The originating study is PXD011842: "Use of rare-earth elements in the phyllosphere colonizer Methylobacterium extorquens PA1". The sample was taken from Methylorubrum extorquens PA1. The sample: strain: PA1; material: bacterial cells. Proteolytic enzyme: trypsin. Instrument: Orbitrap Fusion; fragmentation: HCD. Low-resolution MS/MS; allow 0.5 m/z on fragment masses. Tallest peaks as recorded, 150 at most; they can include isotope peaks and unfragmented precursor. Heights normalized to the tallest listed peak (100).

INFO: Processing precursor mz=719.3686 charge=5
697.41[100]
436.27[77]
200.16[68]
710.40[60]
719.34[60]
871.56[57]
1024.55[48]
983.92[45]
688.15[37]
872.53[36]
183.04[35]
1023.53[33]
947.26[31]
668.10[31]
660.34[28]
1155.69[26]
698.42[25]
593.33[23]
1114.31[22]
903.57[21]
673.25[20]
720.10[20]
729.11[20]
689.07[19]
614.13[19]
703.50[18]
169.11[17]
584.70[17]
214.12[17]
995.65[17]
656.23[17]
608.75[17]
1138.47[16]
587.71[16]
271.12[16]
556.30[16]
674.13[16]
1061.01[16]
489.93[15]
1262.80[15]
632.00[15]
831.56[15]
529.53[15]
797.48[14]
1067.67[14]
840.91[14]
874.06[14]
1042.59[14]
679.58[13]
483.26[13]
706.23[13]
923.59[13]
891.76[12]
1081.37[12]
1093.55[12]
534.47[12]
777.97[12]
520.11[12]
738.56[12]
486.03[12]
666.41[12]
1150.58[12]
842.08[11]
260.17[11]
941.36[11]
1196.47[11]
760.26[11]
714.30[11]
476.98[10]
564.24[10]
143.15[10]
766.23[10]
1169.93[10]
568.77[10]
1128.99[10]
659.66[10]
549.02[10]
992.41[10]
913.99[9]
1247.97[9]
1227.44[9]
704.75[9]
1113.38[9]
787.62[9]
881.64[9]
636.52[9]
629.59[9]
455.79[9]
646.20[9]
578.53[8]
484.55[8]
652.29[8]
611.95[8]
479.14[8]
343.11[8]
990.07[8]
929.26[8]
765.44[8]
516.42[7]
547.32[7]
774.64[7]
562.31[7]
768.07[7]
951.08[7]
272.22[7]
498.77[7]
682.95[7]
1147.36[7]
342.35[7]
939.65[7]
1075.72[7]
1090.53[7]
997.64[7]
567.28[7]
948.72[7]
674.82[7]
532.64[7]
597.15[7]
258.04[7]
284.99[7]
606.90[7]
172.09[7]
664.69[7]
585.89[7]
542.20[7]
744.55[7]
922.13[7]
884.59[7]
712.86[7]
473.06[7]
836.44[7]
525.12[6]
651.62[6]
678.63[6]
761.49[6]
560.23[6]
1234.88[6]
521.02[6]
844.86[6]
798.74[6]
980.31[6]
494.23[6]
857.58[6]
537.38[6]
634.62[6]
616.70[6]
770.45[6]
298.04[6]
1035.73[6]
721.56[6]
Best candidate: AQAAALTEAGAHILDIGGESTRPGHTPVPAAEEQAR
Confidence: good
Formula: C152H246N48O53
Precursor mass error: +1.0 ppm
Backbone bonds with an ion: 9 of 35
Peak annotations:
| m/z | ion |
|---|---|
| 703.50 | y(6) |
| 871.56 | y(8) |
| 436.27 | y(8)²⁺ |
| 534.47 | y(10)²⁺ |
| 995.65 | y(19)²⁺ |
| 1023.53 | y(30)³⁺ |
| 200.16 | b(2) |
| 271.12 | b(3) |
| 342.35 | b(4) |
| 884.59 | b(10) |
| 1150.58 | y(11)-H2O |
| 183.04 | b(2)-NH3 |
| 172.09 | a(2) |
| 1067.67 | y(10) or b(22)²⁺ |
| 872.53 | y(8) M+1 |